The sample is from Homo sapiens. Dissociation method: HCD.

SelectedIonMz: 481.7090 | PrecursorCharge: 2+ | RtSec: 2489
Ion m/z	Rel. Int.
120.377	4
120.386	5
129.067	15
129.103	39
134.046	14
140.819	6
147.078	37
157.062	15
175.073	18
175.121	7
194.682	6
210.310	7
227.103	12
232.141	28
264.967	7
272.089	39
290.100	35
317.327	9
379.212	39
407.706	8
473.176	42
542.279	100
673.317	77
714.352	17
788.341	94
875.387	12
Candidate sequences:
* SSDMYFGR | confident, 99%
Modified residues: none
Theoretical neutral mass: 961.3964 Da
Precursor error: +7.3 ppm
Intensity explained: 72%
Organism: Homo sapiens
Precursor neutral mass: 961.403 Da
Order not fixed by the main ion series: none
Peak labels:
147.078 → a2
157.062 → b2-H2O
175.073 → b2
175.121 → y1
232.141 → y2
272.089 → b3-H2O
290.100 → b3
379.212 → y3
542.279 → y4
673.317 → y5
788.341 → y6
875.387 → y7